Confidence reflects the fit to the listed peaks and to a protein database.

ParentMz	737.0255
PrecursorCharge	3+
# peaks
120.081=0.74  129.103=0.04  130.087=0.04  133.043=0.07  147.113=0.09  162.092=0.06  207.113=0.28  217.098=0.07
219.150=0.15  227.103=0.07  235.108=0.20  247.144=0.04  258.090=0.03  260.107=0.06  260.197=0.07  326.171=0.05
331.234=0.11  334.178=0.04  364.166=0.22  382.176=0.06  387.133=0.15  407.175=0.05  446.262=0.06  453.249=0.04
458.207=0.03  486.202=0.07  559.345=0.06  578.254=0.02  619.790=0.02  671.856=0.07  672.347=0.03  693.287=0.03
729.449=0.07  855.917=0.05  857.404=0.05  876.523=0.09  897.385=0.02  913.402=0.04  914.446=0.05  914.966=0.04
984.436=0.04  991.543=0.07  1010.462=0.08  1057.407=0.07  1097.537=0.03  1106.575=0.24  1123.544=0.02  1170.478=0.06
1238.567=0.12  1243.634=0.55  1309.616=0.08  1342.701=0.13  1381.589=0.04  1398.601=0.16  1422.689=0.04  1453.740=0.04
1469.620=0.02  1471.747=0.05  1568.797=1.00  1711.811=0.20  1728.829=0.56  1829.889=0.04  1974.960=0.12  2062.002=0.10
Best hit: FSFVC[+57.0215]PEVHDDFGLLDALK
P(correct): 0.99
Mods: carbamidomethylation on C5; Calculated monoisotopic mass: 2208.0561 Da; Error: -0.7 ppm; Share of listed intensity explained: 85%; Bonds covered: 17 of 18; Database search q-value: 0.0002; Source protein: Pre-rRNA-processing protein TSR1 homolog (LOC113502382, A0A7E5WGA3); Location: 131-149
Annotated peaks: 120.081 = imm F | 129.103 = y1-H2O | 130.087 = y1-NH3 | 133.043 = imm C(cam) | 147.113 = y1 | 207.113 = a2 | 217.098 = b2-H2O | 219.150 = int FV-CO | 227.103 = int PE | 235.108 = b2 | 247.144 = int FV | 258.090 = int C[+57.0215]P | 260.107 = int VC[+57.0215] | 260.197 = y2 | 326.171 = int PEV | 331.234 = y3 | 334.178 = int SFV | 364.166 = b3-H2O | 382.176 = b3 | 387.133 = int C[+57.0215]PE | 407.175 = int FVC[+57.0215] | 446.262 = y4 | 486.202 = int VC[+57.0215]PE | 559.345 = y5 | 578.254 = int PEVHD | 671.856 = y12++ | 693.287 = int PEVHDD | 729.449 = y7 | 855.917 = y15-H2O++ | 876.523 = y8 | 914.446 = y16++ | 991.543 = y9 | 1106.575 = y10 | 1243.634 = y11 | 1342.701 = y12 | 1453.740 = y13-H2O | 1471.747 = y13 | 1568.797 = y14 | 1711.811 = y15-NH3 | 1728.829 = y15 | 1974.960 = y17 | 2062.002 = y18

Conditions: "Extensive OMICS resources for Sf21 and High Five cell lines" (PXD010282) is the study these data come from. Species listed for the study: Spodoptera frugiperda and Trichoplusia ni. Conditions of this sample: strain: High Five; material: cells; extract: tryptic peptides, high pH reversed-phase prefractionated; method: MaxQuant Andromeda peak list, HCD FTMS. The protein sample was treated with trypsin for digestion. The software merged each recognised isotope cluster into one peak at charge 1.